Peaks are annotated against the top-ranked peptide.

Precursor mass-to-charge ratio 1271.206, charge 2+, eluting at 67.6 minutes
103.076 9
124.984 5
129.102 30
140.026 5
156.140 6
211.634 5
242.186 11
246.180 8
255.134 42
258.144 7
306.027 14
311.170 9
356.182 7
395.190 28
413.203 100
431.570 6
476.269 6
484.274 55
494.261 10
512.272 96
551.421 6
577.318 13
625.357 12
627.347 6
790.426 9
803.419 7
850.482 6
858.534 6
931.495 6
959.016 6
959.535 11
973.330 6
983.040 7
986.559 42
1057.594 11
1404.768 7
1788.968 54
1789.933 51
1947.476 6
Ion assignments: b4 at 413.203 | b5 at 512.272 | a5 at 484.274 | y17 at 1788.968 | y9 at 986.559 | b2 at 255.134 | y1-H2O at 129.102 | b4-H2O at 395.190 | y5 at 577.318 | b6 at 625.357 | LK internal at 242.186 | y10 at 1057.594 | b5-H2O at 494.261 | PVN internal at 311.170 | y7 at 790.426 | y2 at 246.180 | y13 at 1404.768 | b3 at 356.182 | b19²⁺ at 983.040 | TGV internal at 258.144 | y4 at 476.269 | y18²⁺ at 959.016
Top candidate: (+26.02)-VETGVLKPGMVVTFAPVNVTTEVK (confidence 90%)
Modified residues: an acetaldehyde adduct on the N-terminus; Bond coverage: 13 of 23; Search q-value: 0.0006; Measured neutral mass: 2540.397 Da; Residues the ladder does not order: V1-E2, P8-V11, V12-F14, P16-V17, N18-V19, T21-E22, V23-K24

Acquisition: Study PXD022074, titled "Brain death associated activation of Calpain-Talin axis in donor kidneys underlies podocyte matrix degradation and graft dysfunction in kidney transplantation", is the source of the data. The sample originates from Homo sapiens. Experimental condition: run type: fraction series; material: kidney cortex biopsy, pooled; fraction: gel slice 14. Proteins were digested with trypsin. Run on Q Exactive HF.